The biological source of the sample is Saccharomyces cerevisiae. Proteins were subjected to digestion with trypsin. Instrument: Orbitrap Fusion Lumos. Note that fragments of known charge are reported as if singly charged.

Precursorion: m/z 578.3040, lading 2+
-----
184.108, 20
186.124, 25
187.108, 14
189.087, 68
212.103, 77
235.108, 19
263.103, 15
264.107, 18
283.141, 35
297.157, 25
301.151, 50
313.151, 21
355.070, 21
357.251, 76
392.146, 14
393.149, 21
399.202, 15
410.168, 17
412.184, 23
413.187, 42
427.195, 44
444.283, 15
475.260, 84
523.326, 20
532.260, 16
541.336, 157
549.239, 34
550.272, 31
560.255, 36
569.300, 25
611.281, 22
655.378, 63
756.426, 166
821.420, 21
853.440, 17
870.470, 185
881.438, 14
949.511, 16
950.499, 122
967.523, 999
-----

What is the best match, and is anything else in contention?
{"STPNTNPSPLK": "almost certain"}

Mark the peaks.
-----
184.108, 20 int. PN-CO
186.124, 25 n/a
187.108, 14 n/a
189.087, 68 b2
212.103, 77 int. PN
235.108, 19 n/a
263.103, 15 n/a
264.107, 18 n/a
283.141, 35 n/a
297.157, 25 n/a
301.151, 50 n/a
313.151, 21 int. TPN
355.070, 21 n/a
357.251, 76 y3
392.146, 14 n/a
393.149, 21 n/a
399.202, 15 n/a
410.168, 17 n/a
412.184, 23 n/a
413.187, 42 n/a
427.195, 44 int. PNTN
444.283, 15 y4
475.260, 84 y9-H2O²⁺
523.326, 20 y5-H2O
532.260, 16 n/a
541.336, 157 y5
549.239, 34 n/a
550.272, 31 n/a
560.255, 36 n/a
569.300, 25 prec-H2O²⁺
611.281, 22 int. PNTNPS
655.378, 63 y6
756.426, 166 y7
821.420, 21 n/a
853.440, 17 y8-NH3
870.470, 185 y8
881.438, 14 n/a
949.511, 16 y9-H2O
950.499, 122 y9-NH3
967.523, 999 y9
-----

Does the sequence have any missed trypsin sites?
Missed sites: 0.